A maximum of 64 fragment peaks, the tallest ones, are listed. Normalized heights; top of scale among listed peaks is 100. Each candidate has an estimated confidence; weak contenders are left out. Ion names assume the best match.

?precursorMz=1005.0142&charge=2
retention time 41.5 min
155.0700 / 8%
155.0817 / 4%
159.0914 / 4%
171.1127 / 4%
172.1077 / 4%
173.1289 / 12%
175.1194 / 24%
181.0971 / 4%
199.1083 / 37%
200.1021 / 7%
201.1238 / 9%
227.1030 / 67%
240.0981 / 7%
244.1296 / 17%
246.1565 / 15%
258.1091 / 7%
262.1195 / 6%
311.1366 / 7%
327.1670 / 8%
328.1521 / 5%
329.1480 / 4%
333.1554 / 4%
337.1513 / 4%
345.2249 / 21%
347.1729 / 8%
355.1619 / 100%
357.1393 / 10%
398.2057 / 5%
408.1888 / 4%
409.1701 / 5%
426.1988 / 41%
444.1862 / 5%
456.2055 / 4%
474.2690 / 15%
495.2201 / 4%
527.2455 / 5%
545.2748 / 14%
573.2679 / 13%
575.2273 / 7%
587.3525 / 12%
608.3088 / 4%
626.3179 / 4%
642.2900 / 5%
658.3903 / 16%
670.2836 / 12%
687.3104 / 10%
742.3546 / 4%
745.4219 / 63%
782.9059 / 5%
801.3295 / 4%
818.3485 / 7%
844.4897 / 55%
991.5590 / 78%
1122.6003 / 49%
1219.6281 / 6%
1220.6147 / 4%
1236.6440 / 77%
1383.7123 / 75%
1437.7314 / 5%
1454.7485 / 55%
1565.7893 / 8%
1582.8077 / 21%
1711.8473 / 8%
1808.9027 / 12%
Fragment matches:
ion	m/z
y(1) +R	175.1194
y(2) +A	246.1565
y(3) +V	345.2249
y(4) +E	474.2690
y(5) +L	587.3525
y(6) +A	658.3903
y(7) +S	745.4219
y(8) +V	844.4897
y(9) +F	991.5590
y(10) +M	1122.6003
y(11) +N	1236.6440
y(12) +F	1383.7123
y(13) +A	1454.7485
y(14) +Q	1582.8077
y(15) +E	1711.8473
y(16) +P	1808.9027
b(2) +VT	201.1238
b(6)	626.3179
y(13)-NH3	1437.7314
y(14)-NH3	1565.7893
y(14)-H2O++	782.9059
b(6)-H2O	608.3088
a(2)	173.1289
int VA	171.1127
int QA-CO	172.1077
int TP-H2O	181.0971
int TP	199.1083
int QA	200.1021
int PE	227.1030
int EQ-H2O	240.0981
int EQ	258.1091
int FN	262.1195
int EQA-H2O	311.1366
int TPE	328.1521
int EQA	329.1480
int AFN	333.1554
int PEQ-H2O	337.1513
int QAF	347.1729
int PEQ	355.1619
int PEQA	426.1988
int PEQAF	573.2679
int PEQAFN	687.3104
Matches:
1. VTPEQAFNMFVSALEVAR [high]
Mods: none | Formula: C90H141N23O27S | Error: +2.5 ppm | Backbone bonds with an ion: 16 of 17 | Neutral mass: 2008.014 Da | Order taken from the database: V1-T2

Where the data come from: Organism(s): Nitrospira moscoviensis. Experimental condition: strain: M-1; genome: NZ_CP011801.1; material: cells; medium: NOB mineral salts medium with nitrite; setting: membrane bioreactor, steady state; extract: membrane protein fraction (DDM solubilised). The proteins were cleaved with trypsin. Measurements were performed with Q Exactive as the instrument.